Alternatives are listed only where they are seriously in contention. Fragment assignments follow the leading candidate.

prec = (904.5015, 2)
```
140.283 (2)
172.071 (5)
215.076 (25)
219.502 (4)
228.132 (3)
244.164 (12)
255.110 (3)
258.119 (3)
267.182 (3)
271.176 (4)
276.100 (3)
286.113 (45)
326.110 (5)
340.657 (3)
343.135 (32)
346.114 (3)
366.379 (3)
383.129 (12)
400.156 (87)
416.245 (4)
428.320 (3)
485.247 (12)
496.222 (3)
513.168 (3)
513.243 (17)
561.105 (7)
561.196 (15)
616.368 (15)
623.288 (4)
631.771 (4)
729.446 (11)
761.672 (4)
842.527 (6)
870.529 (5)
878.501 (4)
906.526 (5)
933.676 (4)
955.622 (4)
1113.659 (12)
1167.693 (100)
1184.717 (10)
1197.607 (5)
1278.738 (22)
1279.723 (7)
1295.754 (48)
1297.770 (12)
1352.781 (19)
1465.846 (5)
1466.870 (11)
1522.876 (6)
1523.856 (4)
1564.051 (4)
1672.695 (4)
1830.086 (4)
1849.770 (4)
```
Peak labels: b2 at 215.076, internal GGI at 228.132, y2 at 244.164, a3 at 258.119, b3 at 286.113, b4-NH3 at 326.110, b4 at 343.135, b5-NH3 at 383.129, b5 at 400.156, y4 at 416.245, a6 at 485.247, b6 at 513.243, y6 at 616.368, b7-H2O at 623.288, y7 at 729.446, y8 at 842.527, y9 at 955.622, y11 at 1167.693, y12 at 1295.754, y14 at 1465.846, y15 at 1522.876
Best match: (carb)-GNAGGIQPDLLISLTAPK
Chance of being right: 0.99
Competing matches: none
Error: +2.5 ppm
Cleavages seen: 12 of 17
Protein: NAD(P)H-hydrate epimerase (NAXE, Q8NCW5)
Protein positions: 228-245
Organism: Homo sapiens
Neutral mass: 1806.988 Da
Order taken from the database: G1-N2, P8-D9, S13-L14, T15-A16, P17-K18

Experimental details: Sample species: Homo sapiens. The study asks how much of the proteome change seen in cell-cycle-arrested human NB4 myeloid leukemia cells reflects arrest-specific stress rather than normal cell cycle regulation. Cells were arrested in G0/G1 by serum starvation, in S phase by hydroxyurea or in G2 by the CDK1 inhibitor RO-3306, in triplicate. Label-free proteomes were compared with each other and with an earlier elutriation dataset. Sample conditions: strain: NB4; material: cells; medium: RPMI-1640; method: label-free nanoLC-MS/MS, Q Exactive, Top10 HCD. enzyme=trypsin. The method of fragmentation was HCD.